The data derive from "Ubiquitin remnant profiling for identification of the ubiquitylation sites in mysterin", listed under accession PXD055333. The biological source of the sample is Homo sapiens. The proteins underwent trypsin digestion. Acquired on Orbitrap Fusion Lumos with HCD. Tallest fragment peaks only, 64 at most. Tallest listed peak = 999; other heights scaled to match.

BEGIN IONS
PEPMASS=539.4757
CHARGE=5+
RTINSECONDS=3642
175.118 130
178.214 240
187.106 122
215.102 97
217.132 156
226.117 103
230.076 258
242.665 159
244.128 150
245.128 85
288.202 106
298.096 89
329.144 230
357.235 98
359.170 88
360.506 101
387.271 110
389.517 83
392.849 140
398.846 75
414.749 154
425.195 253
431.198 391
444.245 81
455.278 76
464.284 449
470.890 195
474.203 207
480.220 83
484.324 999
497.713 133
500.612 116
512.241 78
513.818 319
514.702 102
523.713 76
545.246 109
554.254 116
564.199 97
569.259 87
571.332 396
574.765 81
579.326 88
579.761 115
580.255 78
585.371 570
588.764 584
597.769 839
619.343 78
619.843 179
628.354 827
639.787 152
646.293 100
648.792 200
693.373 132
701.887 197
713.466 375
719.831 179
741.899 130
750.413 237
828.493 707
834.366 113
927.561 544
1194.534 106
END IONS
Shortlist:
- HC(+57.02)EHTK(+114.04)SLSPFNDVVDKTPVIR	99%
Elemental formula: C116H185N35O37S
Monoisotopic mass: 2692.3391 Da
Backbone bonds with an ion: 17 of 21
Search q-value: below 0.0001
Neutral mass: 2692.342 Da
Marked peaks:
* 484.324 = y4
* 597.769 = b9++
* 628.354 = y11++
* 828.493 = y7
* 588.764 = b9-H2O++
* 585.371 = y5
* 927.561 = y8
* 464.284 = y8++
* 571.332 = y10++
* 431.198 = b10+++
* 713.466 = y6
* 513.818 = y9++
* 230.076 = internal ND
* 750.413 = y13++
* 329.144 = internal NDV
* 701.887 = y12++
* 719.831 = b11++
* 619.843 = y11-NH3++
* 242.665 = y4++
* 217.132 = internal PF-CO
* 414.749 = y7++
* 244.128 = internal DK
* 497.713 = b7++
* 693.373 = y12-NH3++
* 175.118 = y1
* 741.899 = y13-NH3++
* 187.106 = internal DV-CO
* 554.254 = b8++
* 500.612 = y13+++
* 834.366 = b13++
* 387.271 = y3
* 545.246 = b8-H2O++
* 288.202 = y2
* 1194.534 = b9
* 646.293 = b10++
* 357.235 = y6++
* 215.102 = internal DV
* 564.199 = b4
* 298.096 = b2
* 359.170 = internal PFN
* 245.128 = internal PF
* 480.220 = b11+++
* 444.245 = internal VDKT
* 619.343 = y11-H2O++
* 455.278 = y8-H2O++
* 398.846 = b9+++